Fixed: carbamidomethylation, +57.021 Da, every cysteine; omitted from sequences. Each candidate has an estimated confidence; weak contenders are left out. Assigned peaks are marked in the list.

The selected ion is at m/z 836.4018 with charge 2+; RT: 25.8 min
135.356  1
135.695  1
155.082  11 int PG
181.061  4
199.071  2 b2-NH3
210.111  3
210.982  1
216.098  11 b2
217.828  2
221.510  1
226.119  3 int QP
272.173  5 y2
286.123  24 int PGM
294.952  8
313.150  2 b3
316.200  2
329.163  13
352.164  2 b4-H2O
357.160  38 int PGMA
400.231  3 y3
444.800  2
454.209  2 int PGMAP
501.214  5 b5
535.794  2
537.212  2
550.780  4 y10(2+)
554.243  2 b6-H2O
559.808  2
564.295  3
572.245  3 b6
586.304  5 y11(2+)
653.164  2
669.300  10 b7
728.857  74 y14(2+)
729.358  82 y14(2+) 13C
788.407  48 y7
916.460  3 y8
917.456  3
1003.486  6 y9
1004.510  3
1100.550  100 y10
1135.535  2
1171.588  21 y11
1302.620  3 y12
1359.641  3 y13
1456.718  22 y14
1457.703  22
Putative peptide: SQPGMAPSQPGAYQPR
How sure: near certain, 99%
Modified residues: none | Chemical formula: C71H110N22O23S | Precursor mass error: +3.3 ppm | Matched intensity: 86% | Bonds covered: 10 of 15 | From protein: Protein TFG (TFG, Q92734) | Protein's organism: Homo sapiens | Neutral mass: 1670.789 Da

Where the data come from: Organism(s): Homo sapiens. Spectra were acquired by HCD fragmentation.